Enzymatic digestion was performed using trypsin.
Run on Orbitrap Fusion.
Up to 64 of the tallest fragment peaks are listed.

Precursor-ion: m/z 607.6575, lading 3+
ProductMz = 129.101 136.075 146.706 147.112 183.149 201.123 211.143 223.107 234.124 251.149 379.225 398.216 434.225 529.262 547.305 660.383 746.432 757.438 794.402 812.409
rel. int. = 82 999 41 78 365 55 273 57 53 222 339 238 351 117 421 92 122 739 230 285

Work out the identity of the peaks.
m/z 147.112: y1 +K
m/z 434.225: y4 +SAE
m/z 547.305: y5 +I
m/z 660.383: y6 +I
m/z 757.438: y7 +P
m/z 379.225: y7++
m/z 251.149: b2 +IH
m/z 398.216: b3 +F
m/z 529.262: b4 +M
m/z 129.101: y1-H2O
m/z 812.409: b7-H2O
m/z 183.149: int. PI-CO
m/z 201.123: int. IS
m/z 211.143: int. PI
m/z 136.075: imm Y

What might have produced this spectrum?
IHFMLTSYAPIISAEK
Estimated probability: 0.99

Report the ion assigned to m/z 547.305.
The signal at m/z 547.305 corresponds to y5, namely the last 5 residues (ISAEK), charge 1+.